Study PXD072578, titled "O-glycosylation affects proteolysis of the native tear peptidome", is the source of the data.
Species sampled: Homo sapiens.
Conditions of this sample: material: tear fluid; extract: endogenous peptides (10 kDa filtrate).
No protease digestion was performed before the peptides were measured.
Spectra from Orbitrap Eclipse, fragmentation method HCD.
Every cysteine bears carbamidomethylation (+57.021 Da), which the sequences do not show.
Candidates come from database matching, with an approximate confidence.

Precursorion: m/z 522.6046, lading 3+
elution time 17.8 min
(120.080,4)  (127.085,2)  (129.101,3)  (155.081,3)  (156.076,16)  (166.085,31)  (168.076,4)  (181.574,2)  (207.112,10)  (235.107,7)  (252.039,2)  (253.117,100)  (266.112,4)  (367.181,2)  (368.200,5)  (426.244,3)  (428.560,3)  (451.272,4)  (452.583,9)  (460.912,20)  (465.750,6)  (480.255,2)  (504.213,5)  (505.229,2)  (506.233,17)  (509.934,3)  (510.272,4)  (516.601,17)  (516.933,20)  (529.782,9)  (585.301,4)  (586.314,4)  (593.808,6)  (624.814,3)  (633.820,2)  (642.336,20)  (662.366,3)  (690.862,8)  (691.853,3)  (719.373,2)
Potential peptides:
1. QGPPQQGGHPRPPRG (prob. 0.99)
Modified residues: none
Molecular formula: C66H104N26O19
Precursor mass error: -3.3 ppm
Intensity explained: 35%
Backbone bonds with an ion: 7 of 14
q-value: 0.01
Organism: Homo sapiens
Precursor neutral mass: 1564.792 Da
Peak labels: b2-H2O at 168.076; b3-NH3 at 266.112; y4 at 426.244; y12³⁺ at 428.560; y13³⁺ at 460.912; y9²⁺ at 465.750; parent-H2O³⁺ at 516.601; parent-NH3³⁺ at 516.933; y10²⁺ at 529.782; y11-NH3²⁺ at 585.301; y11²⁺ at 593.808; y12-NH3²⁺ at 633.820; y12²⁺ at 642.336; y6-NH3 at 662.366; y13²⁺ at 690.862; y14²⁺ at 719.373